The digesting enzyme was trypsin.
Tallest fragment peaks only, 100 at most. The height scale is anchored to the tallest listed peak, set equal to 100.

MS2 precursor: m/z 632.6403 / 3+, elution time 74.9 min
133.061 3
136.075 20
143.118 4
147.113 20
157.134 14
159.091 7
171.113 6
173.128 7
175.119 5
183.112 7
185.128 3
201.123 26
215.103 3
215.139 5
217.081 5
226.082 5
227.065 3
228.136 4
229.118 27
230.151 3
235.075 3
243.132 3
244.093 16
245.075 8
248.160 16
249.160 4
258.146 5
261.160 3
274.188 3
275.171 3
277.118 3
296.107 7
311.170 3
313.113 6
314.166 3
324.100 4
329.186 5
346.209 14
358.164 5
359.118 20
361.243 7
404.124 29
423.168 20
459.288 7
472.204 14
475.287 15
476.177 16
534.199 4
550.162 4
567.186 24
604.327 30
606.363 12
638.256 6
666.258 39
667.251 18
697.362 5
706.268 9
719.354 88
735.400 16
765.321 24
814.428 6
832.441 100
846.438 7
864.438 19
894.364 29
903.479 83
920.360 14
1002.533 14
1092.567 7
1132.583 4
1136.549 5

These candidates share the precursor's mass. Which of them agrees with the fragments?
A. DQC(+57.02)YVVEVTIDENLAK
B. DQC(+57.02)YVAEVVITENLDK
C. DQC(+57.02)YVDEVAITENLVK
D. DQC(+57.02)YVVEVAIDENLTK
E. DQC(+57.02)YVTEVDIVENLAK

It's D: DQC(+57.02)YVVEVAIDENLTK. b and y ions matched in the spectrum: 9 for A, 7 for B, 5 for C, 15 for D and 5 for E.

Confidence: 99%
Peak labels: 136.075 = Imm-Y | 143.118 = internal VA-CO | 147.113 = y_1 | 157.134 = internal AI-CO | 171.113 = internal VA | 185.128 = internal AI | 201.123 = internal VE-CO | 215.139 = internal LT | 217.081 = internal DE-CO | 226.082 = b_2-H2O | 227.065 = b_2-NH3 | 228.136 = internal NL | 229.118 = internal VE | 230.151 = y_2-H2O | 244.093 = b_2 | 245.075 = internal DE | 248.160 = y_2 | 296.107 = internal C(+57.02)Y-CO | 324.100 = internal C(+57.02)Y | 359.118 = internal DEN | 361.243 = y_3 | 404.124 = b_3 | 423.168 = internal C(+57.02)YV | 472.204 = internal IDEN | 475.287 = y_4 | 550.162 = b_4-NH3 | 567.186 = b_4 | 604.327 = y_5 | 638.256 = a_5 | 666.258 = b_5 | 719.354 = y_6 | 765.321 = b_6 | 814.428 = y_7-H2O | 832.441 = y_7 | 894.364 = b_7 | 903.479 = y_8 | 1002.533 = y_9
Likely interfering peptide: M(+15.99)SLNEDVDLEEFIAQK (3+, m/z 632.97): 235.075 = b_2 | 275.171 = y_2 | 346.209 = y_3 | 606.363 = y_5 | 706.268 = b_6 | 735.400 = y_6 | 920.360 = b_8